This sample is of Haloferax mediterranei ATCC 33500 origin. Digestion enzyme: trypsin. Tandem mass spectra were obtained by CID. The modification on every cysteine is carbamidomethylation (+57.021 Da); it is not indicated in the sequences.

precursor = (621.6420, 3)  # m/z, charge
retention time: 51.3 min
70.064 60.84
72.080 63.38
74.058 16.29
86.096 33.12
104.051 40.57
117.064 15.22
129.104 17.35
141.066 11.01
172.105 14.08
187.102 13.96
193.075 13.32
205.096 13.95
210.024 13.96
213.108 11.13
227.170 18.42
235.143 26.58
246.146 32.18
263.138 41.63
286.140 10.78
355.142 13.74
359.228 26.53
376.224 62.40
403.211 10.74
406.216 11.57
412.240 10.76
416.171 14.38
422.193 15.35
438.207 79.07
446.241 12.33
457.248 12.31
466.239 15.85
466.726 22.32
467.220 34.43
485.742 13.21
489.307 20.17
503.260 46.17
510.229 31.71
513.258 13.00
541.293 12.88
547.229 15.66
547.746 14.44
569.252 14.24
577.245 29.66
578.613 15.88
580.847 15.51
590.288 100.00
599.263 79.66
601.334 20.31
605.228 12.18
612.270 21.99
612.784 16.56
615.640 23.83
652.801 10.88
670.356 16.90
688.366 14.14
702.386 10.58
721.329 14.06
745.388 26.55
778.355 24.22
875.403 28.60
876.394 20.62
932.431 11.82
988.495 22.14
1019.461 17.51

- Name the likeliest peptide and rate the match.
  DKPVTFGVSGPGMSGAEAR (confidence 0.99)

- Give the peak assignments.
  446.241: y4
503.260: y5
590.288: y6
721.329: y7
778.355: y8
875.403: y9
438.207: y9++
932.431: y10
1019.461: y11
510.229: y11++
541.293: b5
688.366: b6
745.388: b7
466.239: b9++
988.495: b10
652.801: y14-H2O++
670.356: b6-H2O
457.248: b9-H2O++
615.640: prec-H2O+++
205.096: int. FG
601.334: int. PVTFGV
70.064: immonium P
72.080: immonium V
104.051: immonium M

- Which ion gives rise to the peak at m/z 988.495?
  That's b10 at m/z 988.495, in other words the first 10 residues (DKPVTFGVSG), charge 1+.

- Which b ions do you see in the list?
  b5, b6, b7, b9 and b10.

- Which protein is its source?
  6,7-dimethyl-8-ribityllumazine synthase (ribH, I3R380), residues 95 to 113.